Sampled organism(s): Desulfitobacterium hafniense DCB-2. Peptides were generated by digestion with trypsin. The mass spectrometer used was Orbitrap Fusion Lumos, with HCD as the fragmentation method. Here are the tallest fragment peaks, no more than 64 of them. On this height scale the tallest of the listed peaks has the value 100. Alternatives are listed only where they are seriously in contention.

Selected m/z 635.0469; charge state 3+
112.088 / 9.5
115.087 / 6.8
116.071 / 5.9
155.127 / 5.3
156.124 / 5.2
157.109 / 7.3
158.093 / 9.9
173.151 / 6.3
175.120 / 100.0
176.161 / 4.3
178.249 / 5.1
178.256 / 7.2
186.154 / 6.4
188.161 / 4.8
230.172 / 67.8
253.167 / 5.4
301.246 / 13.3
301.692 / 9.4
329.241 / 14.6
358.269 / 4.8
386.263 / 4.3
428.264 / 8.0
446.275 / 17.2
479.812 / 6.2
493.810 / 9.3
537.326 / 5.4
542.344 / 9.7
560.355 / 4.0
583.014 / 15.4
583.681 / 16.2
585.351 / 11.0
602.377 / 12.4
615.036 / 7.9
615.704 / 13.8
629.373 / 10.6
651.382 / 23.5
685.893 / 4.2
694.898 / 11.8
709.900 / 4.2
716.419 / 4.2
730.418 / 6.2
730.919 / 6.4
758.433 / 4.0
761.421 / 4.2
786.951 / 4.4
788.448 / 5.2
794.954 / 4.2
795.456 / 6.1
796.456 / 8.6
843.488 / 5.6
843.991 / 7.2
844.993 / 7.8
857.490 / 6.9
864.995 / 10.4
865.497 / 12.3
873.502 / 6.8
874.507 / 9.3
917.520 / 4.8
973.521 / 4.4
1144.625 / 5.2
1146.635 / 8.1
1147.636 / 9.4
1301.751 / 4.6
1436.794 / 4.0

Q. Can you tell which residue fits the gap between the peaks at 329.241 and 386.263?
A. The gap equals 57.022 and corresponds to glycine (G), which has a residue mass of 57.021.

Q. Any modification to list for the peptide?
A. Yes; a TMT 6/10/11-plex tag on the N-terminus and a TMT 6/10/11-plex tag on K3.

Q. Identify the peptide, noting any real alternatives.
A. [TMT6plex]-VGK[TMT6plex]NESLDSALRR
Assignment confidence: almost certain

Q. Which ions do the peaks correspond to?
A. 112.088 imm. R-17, 157.109 y1-18, 158.093 y1-17, 175.120 y1, 230.172 intact tag, 301.246 a1, 301.692 y5^2, 329.241 b1, 358.269 a2, 386.263 b2, 428.264 internal SALR, 493.810 b5^2, 537.326 b6^2, 585.351 y5-17, 602.377 y5, 629.373 precursor-17^3, 651.382 b8^2, 685.893 b9-18^2, 694.898 b9^2, 730.418 b10^2, 730.919 b10^2+i, 917.520 y8, 1301.751 b8

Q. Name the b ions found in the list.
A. b1, b2, b5, b6, b8, b9 and b10.

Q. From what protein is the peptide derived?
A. Small ribosomal subunit protein bS21 (rpsU, B8FUM7), residues 6 to 18.

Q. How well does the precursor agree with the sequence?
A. Calculated m/z 635.0424 implies an error of +7.1 ppm.

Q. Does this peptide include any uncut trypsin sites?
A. 2; cleavage was missed after K3 and R12.